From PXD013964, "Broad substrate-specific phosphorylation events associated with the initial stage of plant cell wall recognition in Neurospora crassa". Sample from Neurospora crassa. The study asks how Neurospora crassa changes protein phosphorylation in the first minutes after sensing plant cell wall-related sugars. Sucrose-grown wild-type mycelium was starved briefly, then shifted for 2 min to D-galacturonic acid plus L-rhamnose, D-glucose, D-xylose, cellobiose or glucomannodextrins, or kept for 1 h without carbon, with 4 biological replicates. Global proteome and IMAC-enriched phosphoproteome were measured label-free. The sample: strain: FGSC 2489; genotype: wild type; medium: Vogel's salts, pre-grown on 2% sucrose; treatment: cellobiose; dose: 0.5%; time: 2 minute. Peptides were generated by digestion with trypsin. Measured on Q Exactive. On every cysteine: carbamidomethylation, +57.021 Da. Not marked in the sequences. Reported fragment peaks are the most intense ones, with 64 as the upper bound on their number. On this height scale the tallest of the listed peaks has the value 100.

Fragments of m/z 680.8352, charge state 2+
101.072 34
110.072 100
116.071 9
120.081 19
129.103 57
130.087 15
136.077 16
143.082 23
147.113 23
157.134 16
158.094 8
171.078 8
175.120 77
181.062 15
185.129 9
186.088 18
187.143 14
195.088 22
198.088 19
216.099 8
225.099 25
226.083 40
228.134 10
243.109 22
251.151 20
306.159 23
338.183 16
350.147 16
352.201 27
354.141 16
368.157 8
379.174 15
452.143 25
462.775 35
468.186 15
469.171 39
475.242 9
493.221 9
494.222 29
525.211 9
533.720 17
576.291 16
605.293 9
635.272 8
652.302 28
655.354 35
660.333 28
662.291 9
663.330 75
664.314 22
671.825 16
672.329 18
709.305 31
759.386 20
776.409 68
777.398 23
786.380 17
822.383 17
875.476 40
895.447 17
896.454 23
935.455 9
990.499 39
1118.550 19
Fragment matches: a(1) 101.072, H immonium 110.072, Y immonium 136.077, y(1)-NH3 158.094, y(1) 175.120, b(2)-H2O 225.099, b(2)-NH3 226.083, b(2) 243.109, y(2) 338.183, b(3)-NH3 354.141, b(4)-H2O 468.186, b(4)-NH3 469.171, y(3) 475.242, y(4) 576.291, y(5) 663.330, prec-H2O++ 671.825, prec-NH3++ 672.329, y(6)-NH3 759.386, y(6) 776.409, y(7) 875.476, y(8) 990.499, y(9) 1118.550
ID: QNQDVLSTHYR (almost certain)
Elemental formula: C57H89N19O20; Calculated mass: 1359.6531 Da; Error: +2.0 ppm; Share of listed intensity explained: 48%; Bonds covered: 9 of 10; From protein: ATP-dependent RNA helicase dbp-4 (dbp-4, Q7RZ35); Residues: 549-559